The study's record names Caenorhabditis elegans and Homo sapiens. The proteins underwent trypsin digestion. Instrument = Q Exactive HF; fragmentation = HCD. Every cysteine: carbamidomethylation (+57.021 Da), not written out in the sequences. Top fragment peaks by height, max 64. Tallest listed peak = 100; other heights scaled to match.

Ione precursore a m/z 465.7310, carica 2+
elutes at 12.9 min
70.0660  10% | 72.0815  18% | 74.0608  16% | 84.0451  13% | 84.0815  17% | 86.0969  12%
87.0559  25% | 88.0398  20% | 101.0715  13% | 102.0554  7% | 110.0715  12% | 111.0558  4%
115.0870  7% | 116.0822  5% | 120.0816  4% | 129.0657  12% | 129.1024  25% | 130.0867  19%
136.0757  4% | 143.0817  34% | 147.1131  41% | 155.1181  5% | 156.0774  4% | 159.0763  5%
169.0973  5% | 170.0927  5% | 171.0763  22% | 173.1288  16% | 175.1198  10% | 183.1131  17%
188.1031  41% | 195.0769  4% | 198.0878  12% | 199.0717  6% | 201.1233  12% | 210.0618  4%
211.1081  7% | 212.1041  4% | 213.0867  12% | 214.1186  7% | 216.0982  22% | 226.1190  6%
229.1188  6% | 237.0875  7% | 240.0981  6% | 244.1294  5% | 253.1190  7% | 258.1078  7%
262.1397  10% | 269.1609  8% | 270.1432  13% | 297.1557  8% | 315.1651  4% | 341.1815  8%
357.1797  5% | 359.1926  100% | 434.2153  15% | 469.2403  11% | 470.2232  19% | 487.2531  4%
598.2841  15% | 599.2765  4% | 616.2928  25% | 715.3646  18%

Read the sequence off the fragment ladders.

From precursor m/z 465.7310 and charge 2+, the neutral mass comes to 929.447 Da.

Starting from water plus a proton (19.018), the y series reads from the C-terminus:
y1 147.1131: +128.0953 = K
y2 262.1397: +115.0266 = D
y3 359.1926: +97.0529 = P
y4 487.2531: +128.0605 = Q
y5 616.2928: +129.0397 = E
y6 715.3646: +99.0718 = V
End of the y ladder to MH+: 215.09 = a gap, perhaps N + T, or Q + S

Stepping through the b ions from the N-terminus, beginning from a proton (1.007):
b2 216.0982: +215.0909 = a gap, perhaps N + T, or Q + S
b3 315.1651: +99.0669 = V

Partial sequence: {215.0909}VEQPDK.

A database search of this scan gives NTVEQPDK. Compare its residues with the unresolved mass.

NT weighs 215.091, for the gap of 215.0909.
Total: 929.445 Da calculated, 929.447 Da from the precursor.

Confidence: 99%
Fragment ions: y(3) at 359.1926 | a(2) at 188.1031 | y(1) at 147.1131 | a(1) at 87.0559 | y(5) at 616.2928 | y(1)-H2O at 129.1024 | b(2) at 216.0982 | imm(D) at 88.0398 | y(1)-NH3 at 130.0867 | y(4)-NH3 at 470.2232 | imm(V) at 72.0815 | y(6) at 715.3646 | imm(K-NH3) at 84.0815 | int TV-H2O at 183.1131 | int TV-CO at 173.1288 | imm(T) at 74.0608 | y(5)-H2O at 598.2841 | imm(Q) at 101.0715 | imm(E-H2O) at 84.0451 | b(2)-H2O at 198.0878 | int PD at 213.0867 | int TV at 201.1233 | y(4)-H2O at 469.2403 | imm(P) at 70.0660 | y(2) at 262.1397 | b(3)-H2O at 297.1557 | y(3)-H2O at 341.1815 | int VE-H2O at 211.1081 | int EQ at 258.1078 | imm(E) at 102.0554 | int VE at 229.1188 | int EQ-H2O at 240.0981 | b(2)-NH3 at 199.0717 | int QP at 226.1190 | y(4) 2+ at 244.1294 | int VEQ at 357.1797 | b(3) at 315.1651 | y(4) at 487.2531